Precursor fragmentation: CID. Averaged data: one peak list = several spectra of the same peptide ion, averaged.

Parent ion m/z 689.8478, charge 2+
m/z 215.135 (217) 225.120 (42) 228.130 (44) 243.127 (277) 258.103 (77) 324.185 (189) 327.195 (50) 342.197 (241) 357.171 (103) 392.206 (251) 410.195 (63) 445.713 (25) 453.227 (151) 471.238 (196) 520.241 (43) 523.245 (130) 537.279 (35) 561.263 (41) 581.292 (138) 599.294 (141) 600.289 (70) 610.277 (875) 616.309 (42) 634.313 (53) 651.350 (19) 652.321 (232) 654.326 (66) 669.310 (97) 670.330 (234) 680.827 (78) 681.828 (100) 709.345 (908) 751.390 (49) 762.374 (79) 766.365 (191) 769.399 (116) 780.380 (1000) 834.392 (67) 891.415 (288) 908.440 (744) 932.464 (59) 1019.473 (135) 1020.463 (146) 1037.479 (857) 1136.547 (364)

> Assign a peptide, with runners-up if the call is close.
- ELVEQAVSMGTSK (confidence 99%)

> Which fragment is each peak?
780.380 y(8)+ | 709.345 y(7)+ | 610.277 y(6)+ | 1037.479 y(10)+ | 908.440 y(9)+ | 1136.547 y(11)+ | 891.415 y(9)-NH3+ | 243.127 b(2)+ | 392.206 y(4)+ | 342.197 b(3)+ | 670.330 b(6)+ | 652.321 b(6)-H2O+ | 215.135 a(2)+ | 471.238 b(4)+ | 324.185 b(3)-H2O+ | 453.227 b(4)-H2O+ | 1020.463 y(10)-H2O+ isotope | 599.294 b(5)+ | 1019.473 y(10)-H2O+ | 523.245 y(5)+ | 769.399 b(7)+ | 357.171 int VEQ | 762.374 y(8)-H2O+ | 680.827 precursor-H2O++ | 258.103 int EQ | 600.289 b(5)+ isotope | 751.390 b(7)-H2O+ | 616.309 y(12)-H2O++ | 225.120 b(2)-H2O+ | 445.713 y(9)-H2O++

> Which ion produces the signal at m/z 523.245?
Peak at m/z 523.245, assigned y(5)+: the last 5 residues (MGTSK), charge 1+.

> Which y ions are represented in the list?
y4, y5, y6, y7, y8, y9, y10 and y11.

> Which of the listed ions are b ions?
b2, b3, b4, b5, b6 and b7.